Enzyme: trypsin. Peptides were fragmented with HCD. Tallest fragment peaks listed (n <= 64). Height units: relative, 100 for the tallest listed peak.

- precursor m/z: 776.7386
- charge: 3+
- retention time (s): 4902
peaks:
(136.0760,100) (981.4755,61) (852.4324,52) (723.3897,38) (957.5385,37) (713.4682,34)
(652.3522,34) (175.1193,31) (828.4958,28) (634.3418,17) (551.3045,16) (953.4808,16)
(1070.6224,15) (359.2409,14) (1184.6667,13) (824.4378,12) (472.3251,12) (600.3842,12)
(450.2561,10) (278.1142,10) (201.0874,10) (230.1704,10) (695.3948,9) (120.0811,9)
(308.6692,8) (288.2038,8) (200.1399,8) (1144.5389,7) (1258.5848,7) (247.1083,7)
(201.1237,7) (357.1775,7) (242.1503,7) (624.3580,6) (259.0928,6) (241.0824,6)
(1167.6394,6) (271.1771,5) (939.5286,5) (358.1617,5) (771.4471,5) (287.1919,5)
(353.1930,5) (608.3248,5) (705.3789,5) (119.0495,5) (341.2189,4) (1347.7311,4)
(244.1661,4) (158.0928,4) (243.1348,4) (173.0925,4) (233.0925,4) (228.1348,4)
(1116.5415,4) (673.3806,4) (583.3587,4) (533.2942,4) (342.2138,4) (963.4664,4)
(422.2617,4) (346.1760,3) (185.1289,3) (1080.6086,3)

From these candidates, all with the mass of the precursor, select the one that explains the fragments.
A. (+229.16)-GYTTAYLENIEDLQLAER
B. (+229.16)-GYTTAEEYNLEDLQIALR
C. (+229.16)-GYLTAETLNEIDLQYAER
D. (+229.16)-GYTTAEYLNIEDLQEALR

Best fit: B
In terms of matched b and y ions, the counts are 7 for A, 20 for B, 3 for C and 10 for D.

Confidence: very strong, 99%
Ion assignments:
mz,ion
175.1193,y1
288.2038,y2
359.2409,y3
472.3251,y4
600.3842,y5
713.4682,y6
828.4958,y7
957.5385,y8
1070.6224,y9
1184.6667,y10
1347.7311,y11
287.1919,b1
450.2561,b2
551.3045,b3
652.3522,b4
723.3897,b5
852.4324,b6
981.4755,b7
1144.5389,b8
1258.5848,b9
158.0928,y1-NH3
271.1771,y2-NH3
342.2138,y3-NH3
583.3587,y5-NH3
939.5286,y8-H2O
1167.6394,y10-NH3
533.2942,b3-H2O
634.3418,b4-H2O
705.3789,b5-H2O
963.4664,b7-H2O
422.2617,a2
624.3580,a4
695.3948,a5
824.4378,a6
953.4808,a7
1116.5415,a8
173.0925,int(TA)
185.1289,int(IA)
200.1399,int(NL-CO)
201.0874,int(AE)
228.1348,int(NL)
241.0824,int(EE-H2O)
242.1503,int(LQ)
243.1348,int(LE)
259.0928,int(EE)
278.1142,int(YN)
357.1775,int(NLE)
358.1617,int(LED)
136.0760,immonium Y
230.1704,intact tag